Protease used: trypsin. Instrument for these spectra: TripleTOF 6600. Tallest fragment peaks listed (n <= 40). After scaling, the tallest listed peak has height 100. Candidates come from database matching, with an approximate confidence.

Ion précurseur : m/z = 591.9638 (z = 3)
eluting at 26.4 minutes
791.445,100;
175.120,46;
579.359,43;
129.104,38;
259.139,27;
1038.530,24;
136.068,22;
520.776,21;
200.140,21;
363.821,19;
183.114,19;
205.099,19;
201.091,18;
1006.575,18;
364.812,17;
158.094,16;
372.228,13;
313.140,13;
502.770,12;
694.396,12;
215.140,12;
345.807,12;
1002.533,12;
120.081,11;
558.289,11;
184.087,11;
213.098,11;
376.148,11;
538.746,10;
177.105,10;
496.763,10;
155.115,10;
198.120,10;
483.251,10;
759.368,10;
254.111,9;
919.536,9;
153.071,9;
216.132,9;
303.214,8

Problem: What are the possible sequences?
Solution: [Gln->pyro-Glu]-QVAEQNDSKPDYLKR (confidence 99%)

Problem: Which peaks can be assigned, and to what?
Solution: y1 (175.120), y2 (303.214), y4 (579.359), y5 (694.396), y6 (791.445), y7 (919.536), y8 (1006.575), y1-NH3 (158.094), y3-NH3++ (200.140), a2 (183.114)

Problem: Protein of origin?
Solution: FAD/FMN-containing dehydrogenases (Cgl0190, Q8NTW2), residues 55 to 69.